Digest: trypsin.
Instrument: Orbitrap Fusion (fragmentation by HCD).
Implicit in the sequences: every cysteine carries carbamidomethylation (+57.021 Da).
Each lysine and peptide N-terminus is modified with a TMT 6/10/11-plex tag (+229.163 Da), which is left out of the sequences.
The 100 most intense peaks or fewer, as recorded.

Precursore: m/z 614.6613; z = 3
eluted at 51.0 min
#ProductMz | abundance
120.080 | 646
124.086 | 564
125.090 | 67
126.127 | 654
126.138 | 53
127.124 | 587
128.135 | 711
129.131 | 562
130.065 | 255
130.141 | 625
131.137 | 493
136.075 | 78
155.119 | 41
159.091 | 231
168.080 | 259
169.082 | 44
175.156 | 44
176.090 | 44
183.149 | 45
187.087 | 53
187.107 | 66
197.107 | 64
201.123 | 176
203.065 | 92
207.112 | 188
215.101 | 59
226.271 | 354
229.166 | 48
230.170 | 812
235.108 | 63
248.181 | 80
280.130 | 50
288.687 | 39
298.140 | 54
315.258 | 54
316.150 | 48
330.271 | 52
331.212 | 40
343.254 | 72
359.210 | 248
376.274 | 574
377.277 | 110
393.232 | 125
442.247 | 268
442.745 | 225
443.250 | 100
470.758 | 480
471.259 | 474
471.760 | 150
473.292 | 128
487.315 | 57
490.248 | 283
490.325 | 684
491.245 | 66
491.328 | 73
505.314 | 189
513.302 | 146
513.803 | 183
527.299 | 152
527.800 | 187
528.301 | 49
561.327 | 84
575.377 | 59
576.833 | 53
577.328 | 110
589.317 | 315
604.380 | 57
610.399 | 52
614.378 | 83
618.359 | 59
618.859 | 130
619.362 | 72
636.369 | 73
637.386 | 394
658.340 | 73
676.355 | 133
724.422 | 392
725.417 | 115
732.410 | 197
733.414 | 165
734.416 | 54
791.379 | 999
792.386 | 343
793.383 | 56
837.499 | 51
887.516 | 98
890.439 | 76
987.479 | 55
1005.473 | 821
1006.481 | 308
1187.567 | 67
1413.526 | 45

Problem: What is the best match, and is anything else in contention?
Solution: {"EMVSDVDLSFNK": "99%"}

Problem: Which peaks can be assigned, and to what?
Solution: {"376.274": "y1 +K", "490.325": "y2 +N", "637.386": "y3 +F", "724.422": "y4 +S", "837.499": "y5 +L", "359.210": "b1 +E", "490.248": "b2 +M", "589.317": "b3 +V", "676.355": "b4 +S", "791.379": "b5 +D", "890.439": "b6 +V", "1005.473": "b7 +D", "473.292": "y2-NH3", "658.340": "b4-H2O", "987.479": "b7-H2O", "1187.567": "b9-H2O", "331.212": "a1", "561.327": "a3", "187.107": "int VS", "201.123": "int LS", "203.065": "int SD", "207.112": "int SF-CO", "215.101": "int DV", "235.108": "int SF", "298.140": "int DLS-H2O", "316.150": "int DLS", "120.080": "F immonium", "230.170": "whole tag", "126.127": "reporter ion", "127.124": "reporter ion", "128.135": "reporter ion", "129.131": "reporter ion", "130.141": "reporter ion", "131.137": "reporter ion", "377.277": "y1 13C", "491.328": "y2 13C", "792.386": "b5 13C", "793.383": "b5 13C2", "1006.481": "b7 13C"}

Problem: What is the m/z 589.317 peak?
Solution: The peak at m/z 589.317 is the ion b3, which here means the first 3 residues (EMV), charge 1+.

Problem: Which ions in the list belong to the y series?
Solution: y1, y2, y3, y4 and y5.

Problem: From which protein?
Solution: Leucine-rich repeat-containing protein 40 (LRRC40, Q9H9A6), residues 449 to 460.

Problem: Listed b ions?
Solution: b1, b2, b3, b4, b5, b6 and b7.